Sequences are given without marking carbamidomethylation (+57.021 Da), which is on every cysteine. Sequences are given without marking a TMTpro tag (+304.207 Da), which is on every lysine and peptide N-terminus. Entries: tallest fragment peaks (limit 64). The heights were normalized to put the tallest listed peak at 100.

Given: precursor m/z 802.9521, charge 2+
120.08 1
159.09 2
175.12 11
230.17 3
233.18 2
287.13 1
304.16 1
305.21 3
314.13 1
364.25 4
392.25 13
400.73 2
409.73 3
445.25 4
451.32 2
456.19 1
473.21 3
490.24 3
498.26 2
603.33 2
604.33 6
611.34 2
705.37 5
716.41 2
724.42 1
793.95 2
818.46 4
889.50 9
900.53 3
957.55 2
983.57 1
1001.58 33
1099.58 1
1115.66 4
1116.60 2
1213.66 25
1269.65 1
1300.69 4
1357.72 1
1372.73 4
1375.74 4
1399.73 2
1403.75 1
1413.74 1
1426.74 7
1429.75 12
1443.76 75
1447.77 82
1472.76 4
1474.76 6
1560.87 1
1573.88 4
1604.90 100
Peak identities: 175.12: y1 | 304.16: y2 | 490.24: y3 | 603.33: y4 | 716.41: y5 | 900.53: y7 | 1001.58: y8 | 1116.60: y9 | 1213.66: y10 | 392.25: b1 | 604.33: b3 | 705.37: b4 | 818.46: b5 | 889.50: b6 | 1115.66: b8 | 287.13: y2-NH3 | 473.21: y3-NH3 | 983.57: y8-H2O | 1099.58: y9-NH3 | 364.25: a1 | 793.95: precursor-H2O^2 | 1604.90: precursor | 314.13: int PDT | 498.26: int PDTIA | 611.34: int PDTIAL | 159.09: immonium W | 305.21: whole tag
Call: SPDTIALIWER, probability 99%
Modifications: only the fixed ones
Error: +0.1 ppm
Share of listed intensity explained: 51%
Cleavages seen: 10 of 10
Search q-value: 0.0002

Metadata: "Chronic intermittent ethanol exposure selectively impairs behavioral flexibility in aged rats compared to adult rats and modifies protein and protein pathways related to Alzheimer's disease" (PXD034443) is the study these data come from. The biological source of the sample is Rattus norvegicus. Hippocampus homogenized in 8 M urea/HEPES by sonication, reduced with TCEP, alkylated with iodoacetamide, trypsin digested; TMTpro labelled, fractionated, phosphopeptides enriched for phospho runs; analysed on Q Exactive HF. Conditions of this sample: material: hippocampus; time: aged (70 weeks old at start); tmt mix: ethanol gavage and water gavage rats; fraction: 4. Digest: trypsin. Instrument of acquisition: Q Exactive HF.